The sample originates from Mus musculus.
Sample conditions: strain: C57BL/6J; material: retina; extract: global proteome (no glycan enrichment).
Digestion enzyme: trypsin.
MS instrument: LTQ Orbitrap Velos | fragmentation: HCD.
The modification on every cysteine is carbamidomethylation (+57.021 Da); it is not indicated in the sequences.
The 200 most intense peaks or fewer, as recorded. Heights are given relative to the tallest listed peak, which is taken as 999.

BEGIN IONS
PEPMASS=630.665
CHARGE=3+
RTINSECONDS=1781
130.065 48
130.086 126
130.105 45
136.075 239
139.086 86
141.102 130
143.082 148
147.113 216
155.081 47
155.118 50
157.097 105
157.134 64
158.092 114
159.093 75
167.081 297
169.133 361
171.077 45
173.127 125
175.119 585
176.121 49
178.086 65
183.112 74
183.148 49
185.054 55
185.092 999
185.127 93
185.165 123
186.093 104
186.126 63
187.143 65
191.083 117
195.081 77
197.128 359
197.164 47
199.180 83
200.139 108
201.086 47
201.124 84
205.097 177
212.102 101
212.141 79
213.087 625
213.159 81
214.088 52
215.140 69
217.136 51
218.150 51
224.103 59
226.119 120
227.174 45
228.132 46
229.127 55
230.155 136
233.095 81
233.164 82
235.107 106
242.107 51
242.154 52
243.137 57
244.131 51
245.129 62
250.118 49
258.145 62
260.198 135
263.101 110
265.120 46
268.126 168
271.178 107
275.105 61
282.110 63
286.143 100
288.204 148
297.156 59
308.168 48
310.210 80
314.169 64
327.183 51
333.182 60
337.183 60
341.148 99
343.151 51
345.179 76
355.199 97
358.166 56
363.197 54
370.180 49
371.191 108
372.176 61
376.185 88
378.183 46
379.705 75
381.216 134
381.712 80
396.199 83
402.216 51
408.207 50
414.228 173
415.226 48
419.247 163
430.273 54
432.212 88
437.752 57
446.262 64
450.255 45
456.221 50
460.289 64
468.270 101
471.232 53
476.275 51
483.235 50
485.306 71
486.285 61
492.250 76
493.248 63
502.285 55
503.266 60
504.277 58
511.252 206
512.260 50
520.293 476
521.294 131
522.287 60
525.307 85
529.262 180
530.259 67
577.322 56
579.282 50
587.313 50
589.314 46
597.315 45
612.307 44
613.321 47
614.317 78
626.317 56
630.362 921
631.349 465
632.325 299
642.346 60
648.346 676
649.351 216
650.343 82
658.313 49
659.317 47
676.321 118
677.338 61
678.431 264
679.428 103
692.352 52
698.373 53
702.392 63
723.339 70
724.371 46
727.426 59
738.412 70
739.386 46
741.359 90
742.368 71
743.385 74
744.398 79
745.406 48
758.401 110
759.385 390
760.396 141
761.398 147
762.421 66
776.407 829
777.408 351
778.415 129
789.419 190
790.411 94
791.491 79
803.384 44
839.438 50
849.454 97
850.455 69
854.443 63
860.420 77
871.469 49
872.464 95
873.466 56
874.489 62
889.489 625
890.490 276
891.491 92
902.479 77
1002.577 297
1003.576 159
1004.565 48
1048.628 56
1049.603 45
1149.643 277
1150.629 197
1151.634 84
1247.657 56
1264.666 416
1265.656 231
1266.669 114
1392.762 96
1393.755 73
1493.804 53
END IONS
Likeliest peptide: PDPSTKDFLLQQTMLR (prob. 0.99)
Mods: none
Formula: C83H136N22O26S
Backbone bonds with an ion: 13 of 15
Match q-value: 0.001
Neutral mass: 1888.973 Da
Termini: one end was not made by the enzyme
Peak labels:
m/z 175.119: y1
m/z 288.204: y2
m/z 419.247: y3
m/z 520.293: y4
m/z 648.346: y5
m/z 776.407: y6
m/z 889.489: y7
m/z 1002.577: y8
m/z 1149.643: y9
m/z 1264.666: y10
m/z 1392.762: y11
m/z 1493.804: y12
m/z 213.087: b2
m/z 626.317: b6
m/z 158.092: y1-17
m/z 271.178: y2-17
m/z 402.216: y3-17
m/z 502.285: y4-18
m/z 503.266: y4-17
m/z 758.401: y6-18
m/z 759.385: y6-17
m/z 379.705: y6-18^2
m/z 871.469: y7-18
m/z 872.464: y7-17
m/z 1247.657: y10-17
m/z 738.412: y12-18^2
m/z 723.339: b7-18
m/z 492.250: b9-18^2
m/z 677.338: b12-17^2
m/z 185.092: a2
m/z 199.180: int(LL-28)
m/z 217.136: int(ML-28)
m/z 227.174: int(LL)
m/z 233.095: int(TM)
m/z 235.107: int(DF-28)
m/z 245.129: int(ML)
m/z 263.101: int(DF)
m/z 345.179: int(TKD)
m/z 376.185: int(DFL)
m/z 504.277: int(KDFL)
m/z 529.262: int(PSTKD)
m/z 176.121: y1 iso1
m/z 186.093: a2 iso1
m/z 214.088: b2 iso1
m/z 521.294: y4 iso1
m/z 649.351: y5 iso1
m/z 777.408: y6 iso1
m/z 778.415: y6 iso2
m/z 873.466: y7-17 iso1
m/z 890.490: y7 iso1
m/z 891.491: y7 iso2
m/z 1003.576: y8 iso1
m/z 1393.755: y11 iso1